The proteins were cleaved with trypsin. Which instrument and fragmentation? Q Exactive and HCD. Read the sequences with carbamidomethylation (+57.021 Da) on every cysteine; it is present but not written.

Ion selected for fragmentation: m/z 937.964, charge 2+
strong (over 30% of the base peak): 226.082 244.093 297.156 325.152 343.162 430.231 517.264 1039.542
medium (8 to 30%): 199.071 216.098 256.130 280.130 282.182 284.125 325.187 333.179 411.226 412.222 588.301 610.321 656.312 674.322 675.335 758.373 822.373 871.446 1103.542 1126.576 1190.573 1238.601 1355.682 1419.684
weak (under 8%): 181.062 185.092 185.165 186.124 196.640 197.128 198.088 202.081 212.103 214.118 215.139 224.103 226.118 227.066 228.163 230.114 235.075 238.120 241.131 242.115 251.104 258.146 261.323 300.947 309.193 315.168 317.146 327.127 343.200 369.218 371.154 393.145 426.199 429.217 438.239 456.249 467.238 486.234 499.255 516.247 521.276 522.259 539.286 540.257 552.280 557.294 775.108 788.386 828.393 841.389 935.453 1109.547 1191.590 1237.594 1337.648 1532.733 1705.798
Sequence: ENVLTQSPAIM[Oxidation]SASPGEK (confident, 99%)
Formula: C78H131N21O30S | Calculated mass: 1873.9091 Da | Explained intensity: 76% | Precursor neutral mass: 1873.913 Da
Assignments:
mz,ion
244.093,b2
430.231,y4
343.162,b3
226.082,b2-H2O
517.264,y5
1039.542,y11-CH4SO
325.152,b3-H2O
1103.542,y11
1126.576,y12-CH4SO
675.335,y7
822.373,y8
758.373,y15-NH3²⁺
1190.573,y12
1355.682,y14-CH4SO
256.130,int SPA
333.179,y3
588.301,y6
284.125,int PGE
282.182,int PAI
412.222,y4-H2O
216.098,a2
1419.684,y14
325.187,int LTQ-H2O
230.114,int TQ
317.146,int TQS
429.217,int PAIM[Oxidation]
315.168,a3
185.092,int SP
214.118,int NV
456.249,b4
371.154,int SPGE
343.200,int LTQ
539.286,b5-H2O
552.280,y11²⁺
935.453,y9
369.218,int SPAI
215.139,int LT
516.247,int PAIM[Oxidation]S
557.294,b5
499.255,y5-H2O
238.120,int SPA-H2O
186.124,int NV-CO
393.145,int M[Oxidation]SAS
227.066,b2-NH3
212.103,int TQ-H2O
438.239,b4-H2O
224.103,int SPG-H2O
235.075,int M[Oxidation]S
197.128,int LT-H2O
242.115,int SPG
258.146,y2-H2O